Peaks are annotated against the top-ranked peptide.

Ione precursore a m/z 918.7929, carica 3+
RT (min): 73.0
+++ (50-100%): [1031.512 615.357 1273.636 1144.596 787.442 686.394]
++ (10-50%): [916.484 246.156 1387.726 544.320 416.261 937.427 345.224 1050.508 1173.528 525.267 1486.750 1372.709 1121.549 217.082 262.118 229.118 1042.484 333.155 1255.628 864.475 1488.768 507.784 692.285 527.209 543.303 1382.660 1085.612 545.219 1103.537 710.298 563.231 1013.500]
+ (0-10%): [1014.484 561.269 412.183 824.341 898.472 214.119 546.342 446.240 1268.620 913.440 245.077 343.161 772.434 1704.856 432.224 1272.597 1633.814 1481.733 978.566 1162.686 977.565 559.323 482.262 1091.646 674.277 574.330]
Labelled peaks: y2 (246.156); y3 (345.224); y4 (416.261); y5 (544.320); y6 (615.357); y7 (686.394); y8 (787.442); y9 (916.484); y10 (1031.512); y11 (1144.596); y12 (1273.636); y13 (1372.709); y14 (1486.750); y15 (1633.814); y16 (1704.856); b2 (217.082); b6 (563.231); b7 (710.298); b9 (824.341); b10 (937.427); b11 (1050.508); b12 (1121.549); b13 (1268.620); b14 (1382.660); b15 (1481.733); y9-18 (898.472); y10-18 (1013.500); y10-17 (1014.484); y12-18 (1255.628); b6-18 (545.219); b7-18 (692.285); b12-18 (1103.537); internal-NV (214.119); internal-VE (229.118); internal-DE (245.077); internal-FN (262.118); internal-AFN (333.155); internal-NVE (343.161); internal-AFNV (432.224); internal-IAFN (446.240)
Peptide matches:
1. TDSTSAFGGIIAFNVELDETAAQAVAR 0.99
Modified residues: none; Elemental formula: C119H188N32O43; Calculated monoisotopic mass: 2753.3508 Da; Error: +2.2 ppm; Explained intensity: 78%; Cleavages seen: 20 of 26; Protein: Bifunctional purine biosynthesis protein PurH (purH, Q0KEC0); Position in protein: 307-333; Species: Cupriavidus necator; Neutral mass: 2753.357 Da; Residues whose order the peaks leave open: T1-D2, S3-A6, A26-R27

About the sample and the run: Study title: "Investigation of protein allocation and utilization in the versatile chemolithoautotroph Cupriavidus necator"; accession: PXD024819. The sample under study is from Cupriavidus necator H16. The study asks how the chemolithoautotroph Cupriavidus necator H16 allocates its proteome across growth conditions. Cells were grown in chemostats limited by fructose, formate, succinate or ammonium, with the dilution (growth) rate raised stepwise from 0.05 to 0.25 per hour. Steady-state proteomes were quantified label-free and used to constrain a resource balance analysis model. Sample conditions: strain: H16 (DSM 428); genome: GCA_000009285.2; material: whole cells; setting: chemostat steady state; medium: minimal medium, ammonium limitation (fructose carbon source); dilution rate: 0.20 per hour. The digesting enzyme was trypsin. The fragmentation method was HCD, and the measurements were made on Q Exactive HF.